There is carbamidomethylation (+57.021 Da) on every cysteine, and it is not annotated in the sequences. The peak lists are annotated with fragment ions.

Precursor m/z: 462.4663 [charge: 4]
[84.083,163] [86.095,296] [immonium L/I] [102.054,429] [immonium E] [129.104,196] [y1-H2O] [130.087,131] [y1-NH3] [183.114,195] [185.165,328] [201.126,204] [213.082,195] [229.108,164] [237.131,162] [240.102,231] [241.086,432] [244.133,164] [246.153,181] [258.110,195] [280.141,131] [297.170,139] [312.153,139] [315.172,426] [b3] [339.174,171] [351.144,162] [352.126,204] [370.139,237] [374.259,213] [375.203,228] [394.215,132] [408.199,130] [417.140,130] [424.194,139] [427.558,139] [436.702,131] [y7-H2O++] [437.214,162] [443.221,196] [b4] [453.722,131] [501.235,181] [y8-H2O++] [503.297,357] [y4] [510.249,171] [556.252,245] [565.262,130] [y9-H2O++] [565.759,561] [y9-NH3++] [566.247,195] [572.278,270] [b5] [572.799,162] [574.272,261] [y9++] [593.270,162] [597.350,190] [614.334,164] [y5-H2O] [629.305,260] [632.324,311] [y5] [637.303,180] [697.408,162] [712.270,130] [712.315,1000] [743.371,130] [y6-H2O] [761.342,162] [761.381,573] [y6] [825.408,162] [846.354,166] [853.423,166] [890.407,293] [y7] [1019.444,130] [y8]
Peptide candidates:
  NSLQEQQEEEEEARK - 0.99
Modified residues: none; Formula: C73H119N23O33; Theoretical neutral mass: 1845.8341 Da; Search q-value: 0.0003; Source protein: Myosin-10 (MYH10, P35580); Species: Homo sapiens; Measured neutral mass: 1845.836 Da; Residues whose order the peaks leave open: N1-L3, E12-K15

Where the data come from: The sample originates from Homo sapiens. Experimental condition: strain: induced pluripotent stem cell line 606A1, passage 46; material: cell lysate. Proteins were digested with trypsin. The instrument was TripleTOF 5600.